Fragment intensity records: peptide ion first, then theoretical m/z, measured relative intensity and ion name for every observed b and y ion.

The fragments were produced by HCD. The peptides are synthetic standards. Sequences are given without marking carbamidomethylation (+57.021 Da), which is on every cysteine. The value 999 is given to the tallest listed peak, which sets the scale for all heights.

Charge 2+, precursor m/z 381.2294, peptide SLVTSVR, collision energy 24
175.119,30 y1;201.123,450 b2;281.171,40 y5^2+;300.192,30 b3;361.219,100 y3
462.267,599 y4;561.336,999 y5

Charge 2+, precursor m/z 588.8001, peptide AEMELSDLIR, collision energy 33
175.119,180 y1;201.087,819 b2;288.203,70 y2;332.127,120 b3;401.287,230 y3
461.170,90 b4;488.760,50 y8^2+;516.314,150 y4;574.254,10 b5;603.346,829 y5
716.430,999 y6;845.473,759 y7;976.513,829 y8;1105.556,20 y9

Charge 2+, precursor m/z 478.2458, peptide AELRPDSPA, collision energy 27
187.108,669 y2;201.087,200 b2;274.140,50 y3;385.196,60 b7^2+;433.722,70 b8^2+
470.272,110 b4;486.219,50 y5;642.321,110 y6;682.352,180 b6;755.405,380 y7
769.384,999 b7;866.437,10 b8;884.447,40 y8

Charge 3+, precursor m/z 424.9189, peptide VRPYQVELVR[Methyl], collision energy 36
189.135,519 y1;201.147,20 y3^2+;256.177,250 b2;288.203,240 y2;322.679,70 b5^2+
353.230,20 b3;401.287,559 y3;516.293,440 b4;530.330,839 y4;587.341,999 y9^2+
629.398,490 y5;644.352,440 b5;743.420,40 b6;757.457,120 y6;872.462,30 b7
920.520,120 y7;1017.573,90 y8